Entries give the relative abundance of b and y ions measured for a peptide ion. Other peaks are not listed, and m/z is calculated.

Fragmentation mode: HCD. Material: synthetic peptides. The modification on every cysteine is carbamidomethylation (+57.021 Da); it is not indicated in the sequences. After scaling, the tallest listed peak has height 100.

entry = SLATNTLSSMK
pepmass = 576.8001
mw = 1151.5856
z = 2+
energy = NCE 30
#m/z int Ion
147.1128 14 y1
201.1234 60 b2
272.1605 15 b3
278.1533 2 y2
365.1853 8 y3
373.2082 2 b4
452.2173 22 y4
565.3014 13 y5
588.2988 2 b6
666.3491 25 y6
701.3828 2 b7
780.3920 36 y7
881.4397 46 y8
952.4768 100 y9

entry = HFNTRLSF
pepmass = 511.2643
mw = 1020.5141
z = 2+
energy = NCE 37
#m/z int Ion
166.0863 35 y1
253.1183 7 y2
285.1346 25 b2
328.6668 7 b5²⁺
623.3511 10 y5
656.3263 2 b5
737.3940 76 y6
884.4625 100 y7

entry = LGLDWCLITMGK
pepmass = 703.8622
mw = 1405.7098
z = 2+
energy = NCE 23
#m/z int Ion
147.1128 9 y1
171.1128 11 b2
204.1343 44 y2
284.1969 21 b3
335.1747 25 y3
399.2238 73 b4
436.2224 100 y4
549.3065 29 y5
585.3031 18 b5
618.8094 47 y10²⁺
647.3201 24 y11²⁺
662.3906 33 y6
745.3338 16 b6
822.4212 99 y7
858.4178 25 b7
971.5019 20 b8
1008.5005 93 y8
1072.5496 13 b9
1123.5275 93 y9
1203.5901 13 b10
1236.6116 15 y10
1293.6329 27 y11

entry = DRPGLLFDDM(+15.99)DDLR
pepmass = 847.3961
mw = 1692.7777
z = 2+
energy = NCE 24
#m/z int Ion
175.1190 4 y1
272.1353 10 b2
288.2030 100 y2
403.2299 16 y3
665.2923 14 y5
711.8321 5 y12²⁺
780.3193 15 y6
789.8827 98 y13²⁺
914.4730 24 b8
1029.5000 17 b9
1291.5624 9 b11
1406.5892 42 b12
1422.6570 7 y12

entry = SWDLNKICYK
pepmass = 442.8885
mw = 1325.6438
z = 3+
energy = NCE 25
#m/z int Ion
147.1128 3 y1
274.1186 18 b2
292.1490 1 y4²⁺
310.1761 3 y2
356.1965 1 y5²⁺
372.6874 1 b6²⁺
389.1456 3 b3
413.2180 8 y6²⁺
469.7600 13 y7²⁺
470.2068 7 y3
502.2296 1 b4
509.2448 1 b8²⁺
527.2735 100 y8²⁺
583.2908 7 y4
616.2725 1 b5
620.3132 15 y9²⁺
711.3858 3 y5
744.3675 1 b6
825.4287 4 y6
857.4516 1 b7
938.5128 1 y7
1053.5398 1 y8

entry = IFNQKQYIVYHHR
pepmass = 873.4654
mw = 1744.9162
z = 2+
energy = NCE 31
#m/z int Ion
175.1190 31 y1
261.1598 19 b2
312.1779 35 y2
375.2027 18 b3
449.2368 37 y3
503.2613 18 b4
612.3001 56 y4
622.3384 12 y9²⁺
631.3562 5 b5
686.3677 6 y10²⁺
711.3685 45 y5
743.3891 53 y11²⁺
759.4148 21 b6
816.9233 27 y12²⁺
824.4526 45 y6
922.4781 10 b7
987.5159 88 y7
1035.5621 10 b8
1115.5745 100 y8
1134.6306 5 b9
1243.6694 53 y9
1371.7280 13 y10
1434.7528 8 b11
1485.7710 9 y11
1571.8118 10 b12

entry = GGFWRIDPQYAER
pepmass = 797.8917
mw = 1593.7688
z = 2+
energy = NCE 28
#m/z int Ion
175.1190 10 y1
262.1186 1 b3
304.1616 1 y2
375.1987 1 y3
448.1979 1 b4
538.2620 1 y4
574.2964 1 y9²⁺
604.2991 3 b5
610.7960 1 b10²⁺
646.3146 1 b11²⁺
667.3360 1 y10²⁺
710.8359 1 b12²⁺
717.3831 1 b6
763.3734 100 y6
769.3810 1 y12²⁺
832.4100 91 b7
878.4003 4 y7
991.4843 4 y8
1057.5214 2 b9
1220.5847 2 b10
1291.6218 2 b11
1420.6644 6 b12

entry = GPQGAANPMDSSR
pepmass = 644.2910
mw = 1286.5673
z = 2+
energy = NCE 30
#m/z int Ion
155.0815 15 b2
175.1190 13 y1
262.1510 2 y2
283.1401 17 b3
340.1616 10 b4
346.6552 3 y6²⁺
349.1830 21 y3
411.1987 14 b5
464.2100 9 y4
482.2358 9 b6
567.2538 3 y11²⁺
595.2504 3 y5
596.2787 3 b7
615.7802 22 y12²⁺
692.3032 96 y6
806.3461 54 y7
877.3832 71 y8
948.4203 29 y9
1005.4418 100 y10
1133.5004 21 y11

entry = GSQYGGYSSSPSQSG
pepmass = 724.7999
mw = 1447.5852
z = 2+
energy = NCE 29
#m/z int Ion
145.0608 5 b2
163.0713 36 y2
273.1194 34 b3
291.1299 12 y3
378.1619 5 y4
436.1827 13 b4
475.2147 100 y5
493.2041 10 b5
550.2256 5 b6
562.2467 26 y6
649.2787 8 y7
713.2889 15 b7
736.3108 16 y8
800.3210 7 b8
887.3530 4 b9
899.3741 3 y9
956.3956 12 y10
974.3850 9 b10
1013.4171 5 y11
1158.4698 3 b12
1176.4803 4 y12

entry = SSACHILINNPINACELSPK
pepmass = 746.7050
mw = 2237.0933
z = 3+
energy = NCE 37
#m/z int Ion
147.1128 23 y1
175.0713 8 b2
244.1656 81 y2
328.6447 4 b6²⁺
331.1976 59 y3
385.1867 3 b7²⁺
406.1391 4 b4
444.2816 16 y4
498.7502 6 b9²⁺
543.1980 62 b5
555.7717 14 b10²⁺
564.7896 7 y10²⁺
573.3243 11 y5
656.2820 100 b6
733.3549 24 y6
769.3661 89 b7
804.3920 27 y7
882.4502 44 b8
918.4349 85 y8
996.4931 28 b9
1031.5190 13 y9
1032.5219 8 y18²⁺
1110.5360 32 b10
1128.5718 18 y10

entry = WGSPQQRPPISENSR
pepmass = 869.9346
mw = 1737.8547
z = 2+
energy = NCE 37
#m/z int Ion
175.1190 22 y1
244.1080 12 b2
331.1401 10 b3
376.1939 24 y3
450.2327 5 y8²⁺
592.2686 11 y5
684.3100 5 b6
704.8682 16 y12²⁺
705.3526 8 y6
776.8950 9 y14²⁺
802.4053 10 y7
840.4111 25 b7
899.4581 100 y8
1363.6753 5 b12